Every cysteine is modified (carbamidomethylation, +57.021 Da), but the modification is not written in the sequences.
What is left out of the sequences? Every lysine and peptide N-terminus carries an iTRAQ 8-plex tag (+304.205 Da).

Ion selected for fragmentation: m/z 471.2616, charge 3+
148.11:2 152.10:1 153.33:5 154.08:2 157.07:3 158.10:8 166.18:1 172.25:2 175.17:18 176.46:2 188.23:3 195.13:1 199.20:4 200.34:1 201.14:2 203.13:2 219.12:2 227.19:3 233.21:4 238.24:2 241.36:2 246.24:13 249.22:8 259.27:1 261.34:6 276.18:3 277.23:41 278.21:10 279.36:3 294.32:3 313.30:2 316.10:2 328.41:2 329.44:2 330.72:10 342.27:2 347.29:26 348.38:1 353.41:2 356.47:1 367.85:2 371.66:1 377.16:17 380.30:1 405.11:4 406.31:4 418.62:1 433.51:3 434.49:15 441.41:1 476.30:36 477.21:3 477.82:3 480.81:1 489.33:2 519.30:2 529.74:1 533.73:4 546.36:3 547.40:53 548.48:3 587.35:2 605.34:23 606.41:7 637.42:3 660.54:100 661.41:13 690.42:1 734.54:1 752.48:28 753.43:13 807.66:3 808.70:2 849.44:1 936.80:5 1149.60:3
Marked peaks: {"y1-NH3": 158.10, "y1": 175.17, "y2": 246.24, "y5-H2O++": 294.32, "b3++": 330.72, "y3": 347.29, "y6++": 377.16, "a1": 406.31, "y7++": 433.51, "b1": 434.49, "y4": 476.30, "y4 isotope": 477.21, "b2": 547.40, "b2 isotope": 548.48, "y5-H2O": 587.35, "y5": 605.34, "y5 isotope": 606.41, "b3": 660.54, "b3 isotope": 661.41, "y6": 752.48, "y6 isotope": 753.43, "b4": 807.66, "b4 isotope": 808.70}
Top hit: ELIFEETAR - confident, 99%
Modifications: only the fixed ones; Molecular formula: C56[13C]7H102N15[15N]O20; Calculated monoisotopic mass: 1410.7661 Da; Precursor error: -2.2 ppm; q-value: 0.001; Source protein: Mitogen-activated protein kinase 1 (Mapk1, P63086); Observed mass: 1410.763 Da; Order taken from the database: none

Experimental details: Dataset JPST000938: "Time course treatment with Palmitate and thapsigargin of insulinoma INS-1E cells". The sample comes from Rattus rattus. Sample conditions: material: INS-1E insulinoma cells; strain: INS-1E. Protease used: trypsin. The fragmentation method was CID, and the measurements were made on LTQ Orbitrap Velos. MS2 resolution: low (0.5 m/z tolerance).